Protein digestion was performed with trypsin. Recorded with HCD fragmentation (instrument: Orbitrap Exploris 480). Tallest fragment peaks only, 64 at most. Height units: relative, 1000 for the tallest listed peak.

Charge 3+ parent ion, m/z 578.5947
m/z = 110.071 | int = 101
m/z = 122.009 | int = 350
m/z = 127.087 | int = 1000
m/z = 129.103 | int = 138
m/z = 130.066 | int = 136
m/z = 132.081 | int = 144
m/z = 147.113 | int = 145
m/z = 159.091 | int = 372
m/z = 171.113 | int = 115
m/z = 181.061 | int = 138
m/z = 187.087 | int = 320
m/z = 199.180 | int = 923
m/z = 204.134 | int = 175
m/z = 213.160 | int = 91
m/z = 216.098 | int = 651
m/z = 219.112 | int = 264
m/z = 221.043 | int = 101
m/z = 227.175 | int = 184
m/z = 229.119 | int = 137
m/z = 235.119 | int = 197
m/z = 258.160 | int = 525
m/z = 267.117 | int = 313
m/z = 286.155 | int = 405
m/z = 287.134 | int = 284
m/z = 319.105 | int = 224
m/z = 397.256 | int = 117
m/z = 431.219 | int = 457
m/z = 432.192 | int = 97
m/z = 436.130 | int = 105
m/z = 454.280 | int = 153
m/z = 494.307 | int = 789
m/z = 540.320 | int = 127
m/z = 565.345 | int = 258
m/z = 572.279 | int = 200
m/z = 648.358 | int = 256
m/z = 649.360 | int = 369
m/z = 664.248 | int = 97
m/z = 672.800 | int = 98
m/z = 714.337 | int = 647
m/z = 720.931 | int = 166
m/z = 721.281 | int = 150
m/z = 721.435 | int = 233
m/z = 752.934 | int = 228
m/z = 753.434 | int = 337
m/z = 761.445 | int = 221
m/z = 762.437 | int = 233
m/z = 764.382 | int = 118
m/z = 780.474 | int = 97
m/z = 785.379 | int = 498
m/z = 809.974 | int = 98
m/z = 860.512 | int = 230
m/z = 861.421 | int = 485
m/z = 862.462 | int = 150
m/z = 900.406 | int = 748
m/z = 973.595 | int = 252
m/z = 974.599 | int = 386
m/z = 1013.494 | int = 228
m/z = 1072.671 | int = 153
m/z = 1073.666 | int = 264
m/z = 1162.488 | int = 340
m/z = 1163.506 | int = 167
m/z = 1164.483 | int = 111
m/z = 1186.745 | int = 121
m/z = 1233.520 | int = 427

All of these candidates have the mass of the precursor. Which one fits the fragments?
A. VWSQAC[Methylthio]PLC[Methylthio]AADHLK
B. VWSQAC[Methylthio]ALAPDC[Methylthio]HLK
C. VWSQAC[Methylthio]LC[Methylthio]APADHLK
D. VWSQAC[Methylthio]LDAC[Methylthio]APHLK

Final answer: D, VWSQAC[Methylthio]LDAC[Methylthio]APHLK. The b and y ions that match come to 8 for A, 8 for B, 9 for C and 13 for D.

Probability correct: 0.99
What each peak is: {"110.071": "imm H", "129.103": "y1-H2O", "147.113": "y1", "159.091": "imm W", "258.160": "a2", "286.155": "b2", "287.134": "int(SQA)", "397.256": "y3", "436.130": "int(SQAC[Methylthio])", "494.307": "y4", "565.345": "y5", "572.279": "b5", "714.337": "y6", "721.281": "b6", "785.379": "y7", "900.406": "y8", "1013.494": "y9", "1162.488": "y10", "1233.520": "y11"}
Further peaks fit a co-eluting peptide: LLGNM[Oxidation]IVIVLGHHLGK (3+), giving y2 204.134, b2 227.175, y4 454.280, y6 648.358, y7 761.445, y8 860.512, y9 973.595